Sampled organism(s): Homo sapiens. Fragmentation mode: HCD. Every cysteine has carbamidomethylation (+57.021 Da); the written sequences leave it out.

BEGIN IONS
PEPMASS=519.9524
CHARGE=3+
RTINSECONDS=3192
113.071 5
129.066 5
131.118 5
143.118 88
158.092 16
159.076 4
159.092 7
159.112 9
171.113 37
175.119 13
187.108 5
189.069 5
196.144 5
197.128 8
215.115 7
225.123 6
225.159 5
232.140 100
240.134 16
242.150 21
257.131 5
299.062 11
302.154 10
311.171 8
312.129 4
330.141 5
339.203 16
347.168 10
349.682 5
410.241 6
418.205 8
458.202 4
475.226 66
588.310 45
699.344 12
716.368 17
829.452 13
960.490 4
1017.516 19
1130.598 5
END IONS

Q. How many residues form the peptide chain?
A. The peptide is 16 residues long.

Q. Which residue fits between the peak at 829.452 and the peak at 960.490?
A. The separation is 131.038, consistent with methionine (M) at residue mass 131.040.

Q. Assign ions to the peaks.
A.
- 129.066: internal-GA
- 143.118: a2
- 158.092: y1-NH3
- 159.076: internal-AS
- 159.112: internal-SV-CO
- 171.113: b2
- 175.119: y1
- 187.108: internal-SV
- 189.069: internal-GM
- 215.115: y2-NH3
- 232.140: y2
- 242.150: b3
- 302.154: internal-LGM
- 311.171: b4-H2O
- 330.141: y3-NH3
- 347.168: y3
- 349.682: y7-H2O 2+
- 410.241: b5-H2O
- 418.205: y4
- 458.202: y5-NH3
- 475.226: y5
- 588.310: y6
- 699.344: y7-NH3
- 716.368: y7
- 829.452: y8
- 960.490: y9
- 1017.516: y10
- 1130.598: y11

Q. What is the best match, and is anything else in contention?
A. GIASVLGMLQLGADGR
Reliability: 99%
Close rivals: none close

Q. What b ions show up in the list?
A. b2 and b3.

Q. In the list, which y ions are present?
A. y1, y2, y3, y4, y5, y6, y7, y8, y9, y10 and y11.

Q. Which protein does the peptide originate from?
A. Glia-derived nexin (SERPINE2, P07093), residues 57 to 72.